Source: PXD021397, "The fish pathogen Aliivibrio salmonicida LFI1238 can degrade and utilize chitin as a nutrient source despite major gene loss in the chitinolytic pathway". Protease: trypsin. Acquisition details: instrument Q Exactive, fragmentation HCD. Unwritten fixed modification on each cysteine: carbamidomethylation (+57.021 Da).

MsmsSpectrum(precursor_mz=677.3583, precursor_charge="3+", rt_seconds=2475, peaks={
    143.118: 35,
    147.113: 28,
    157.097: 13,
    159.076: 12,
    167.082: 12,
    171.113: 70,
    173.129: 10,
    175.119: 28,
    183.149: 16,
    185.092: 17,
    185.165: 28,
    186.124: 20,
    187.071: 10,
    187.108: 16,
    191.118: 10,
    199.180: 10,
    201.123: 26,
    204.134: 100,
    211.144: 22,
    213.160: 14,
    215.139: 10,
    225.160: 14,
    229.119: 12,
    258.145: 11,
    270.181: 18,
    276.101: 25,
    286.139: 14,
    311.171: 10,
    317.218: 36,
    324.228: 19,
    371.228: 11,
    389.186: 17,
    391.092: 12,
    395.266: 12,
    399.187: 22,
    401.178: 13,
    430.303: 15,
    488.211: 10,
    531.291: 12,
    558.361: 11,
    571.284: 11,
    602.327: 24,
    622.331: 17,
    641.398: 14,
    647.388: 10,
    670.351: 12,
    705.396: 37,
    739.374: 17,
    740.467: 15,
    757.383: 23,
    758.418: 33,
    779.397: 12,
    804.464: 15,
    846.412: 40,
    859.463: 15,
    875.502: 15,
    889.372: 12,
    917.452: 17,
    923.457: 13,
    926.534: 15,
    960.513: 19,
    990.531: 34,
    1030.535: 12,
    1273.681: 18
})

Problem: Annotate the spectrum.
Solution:
mz,ion
147.113,y1
204.134,y2
317.218,y3
430.303,y4
558.361,y5
705.396,y6
804.464,y7
875.502,y8
990.531,y9
1273.681,y12
171.113,b2
270.181,b3
371.228,b4
670.351,b8
757.383,b9
186.124,y2-H2O
187.108,y2-NH3
641.398,y6-CH4SO
740.467,y7-CH4SO
926.534,y9-CH4SO
739.374,b9-H2O
923.457,b11-H2O
143.118,a2
157.097,internal-SP-CO
159.076,internal-TG
167.082,internal-SP-H2O
173.129,internal-VT-CO
185.092,internal-SP
187.071,internal-DA
201.123,internal-VT
258.145,internal-VTG
276.101,internal-M[+15.9949]Q
286.139,internal-VDA
389.186,internal-M[+15.9949]QL
399.187,internal-PSVD

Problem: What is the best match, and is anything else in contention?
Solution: VAVTGGGQSPSVDAVM[+15.9949]QLIGK - 0.99
Likely interfering peptide: LPLLAPMSEVAGR (2+, m/z 677.38): y1 175.119, b2 211.144, b3 324.228, y5 531.291, y8 846.412, y9 917.452, y10 1030.535